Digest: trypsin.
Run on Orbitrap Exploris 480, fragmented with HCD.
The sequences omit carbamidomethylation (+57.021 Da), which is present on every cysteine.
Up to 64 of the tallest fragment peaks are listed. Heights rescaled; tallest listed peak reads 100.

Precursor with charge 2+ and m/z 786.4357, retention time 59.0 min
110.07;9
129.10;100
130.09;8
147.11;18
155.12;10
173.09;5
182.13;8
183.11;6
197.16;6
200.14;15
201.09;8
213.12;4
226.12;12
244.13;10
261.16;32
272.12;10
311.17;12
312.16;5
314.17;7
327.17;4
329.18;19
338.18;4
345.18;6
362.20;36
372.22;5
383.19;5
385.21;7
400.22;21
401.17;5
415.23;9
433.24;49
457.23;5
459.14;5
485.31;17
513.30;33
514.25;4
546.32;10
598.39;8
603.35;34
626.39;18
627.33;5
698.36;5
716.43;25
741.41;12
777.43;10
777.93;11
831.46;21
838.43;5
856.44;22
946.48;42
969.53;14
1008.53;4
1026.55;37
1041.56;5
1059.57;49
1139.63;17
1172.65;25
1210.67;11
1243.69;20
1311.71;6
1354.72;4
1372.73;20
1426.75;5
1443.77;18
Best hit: KAEALLDDIGIATNK
Confidence: 99%
Runners-up: none
PTMs: none
Formula: C68H118N18O24
Theoretical neutral mass: 1570.8566 Da
Explained intensity: 93%
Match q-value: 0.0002
Measured neutral mass: 1570.857 Da
Annotation: {"y1": 147.11, "y2": 261.16, "y3": 362.20, "y4": 433.24, "y5": 546.32, "y6": 603.35, "y7": 716.43, "y8": 831.46, "y9": 946.48, "y10": 1059.57, "y11": 1172.65, "y12": 1243.69, "y13": 1372.73, "y14": 1443.77, "b2": 200.14, "b3": 329.18, "b4": 400.22, "b5": 513.30, "b6": 626.39, "b7": 741.41, "b8": 856.44, "b9": 969.53, "b10": 1026.55, "b11": 1139.63, "b12": 1210.67, "b13": 1311.71, "y1-H2O": 129.10, "y1-NH3": 130.09, "y2-NH3": 244.13, "y3-NH3": 345.18, "y4-H2O": 415.23, "y10-H2O": 1041.56, "y13-H2O": 1354.72, "y14-NH3": 1426.75, "b2-H2O": 182.13, "b2-NH3": 183.11, "b3-H2O": 311.17, "b3-NH3": 312.16, "b4-NH3": 383.19, "b8-H2O": 838.43, "b10-H2O": 1008.53, "a4": 372.22, "a5": 485.31, "a6": 598.39, "prec-H2O++": 777.43, "prec-NH3++": 777.93, "int(AT)": 173.09, "int(AE)": 201.09, "int(AEA)": 272.12, "int(EAL)": 314.17, "int(AEAL)": 385.21, "int(DDIG)": 401.17, "int(LLDD)": 457.23}